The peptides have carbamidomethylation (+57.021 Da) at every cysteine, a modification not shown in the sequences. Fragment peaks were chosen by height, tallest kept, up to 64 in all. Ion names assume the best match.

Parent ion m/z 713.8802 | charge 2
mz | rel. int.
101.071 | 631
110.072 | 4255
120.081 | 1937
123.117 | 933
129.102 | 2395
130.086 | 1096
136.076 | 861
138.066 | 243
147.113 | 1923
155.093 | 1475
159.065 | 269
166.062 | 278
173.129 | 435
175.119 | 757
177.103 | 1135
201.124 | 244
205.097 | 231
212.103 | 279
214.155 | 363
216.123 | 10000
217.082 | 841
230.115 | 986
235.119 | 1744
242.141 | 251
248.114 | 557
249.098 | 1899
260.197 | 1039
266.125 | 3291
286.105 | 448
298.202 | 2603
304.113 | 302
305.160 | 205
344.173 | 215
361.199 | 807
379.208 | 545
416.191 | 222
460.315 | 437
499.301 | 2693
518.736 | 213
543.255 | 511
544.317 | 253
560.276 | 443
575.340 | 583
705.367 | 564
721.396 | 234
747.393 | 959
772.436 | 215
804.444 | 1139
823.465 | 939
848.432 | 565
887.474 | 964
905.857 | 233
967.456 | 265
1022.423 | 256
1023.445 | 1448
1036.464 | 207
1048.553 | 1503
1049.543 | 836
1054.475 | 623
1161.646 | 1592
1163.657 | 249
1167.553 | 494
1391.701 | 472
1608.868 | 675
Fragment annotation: [(110.072, "immonium H"), (266.125, "b2"), (129.102, "y1-H2O"), (147.113, "y1"), (249.098, "b2-NH3"), (1161.646, "y11"), (1048.553, "y10"), (130.086, "y1-NH3"), (260.197, "y2"), (747.393, "y7"), (361.199, "b3-H2O"), (101.071, "immonium Q"), (1054.475, "b10"), (575.340, "y5"), (848.432, "y8"), (705.367, "p-NH3^2+"), (248.114, "b2-H2O"), (379.208, "b3"), (1167.553, "b11"), (460.315, "y4"), (967.456, "b9"), (518.736, "b10-H2O^2+"), (1036.464, "b10-H2O")]
Peptide: HQISLTGDDSLLK 0.99
Mods: none
Elemental formula: C61H103N17O22
Theoretical neutral mass: 1425.7464 Da
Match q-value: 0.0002
Source protein: Asparagine synthetase a, putative (Tb07.27M11.260, Q57WT9)
Residues: 285-297
Species: Trypanosoma brucei
Measured neutral mass: 1425.746 Da
Order taken from the database: H1-Q2, S4-L5, G7-D8

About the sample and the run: Derived from Trypanosoma brucei. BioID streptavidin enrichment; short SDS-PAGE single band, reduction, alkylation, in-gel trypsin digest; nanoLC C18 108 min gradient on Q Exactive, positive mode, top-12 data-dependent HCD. Sample details: material: cells; time: bloodstream form. Digestion protease: trypsin. Instrument = Q Exactive. Processing: isotope clusters collapsed and converted to charge 1; other peaks left as measured.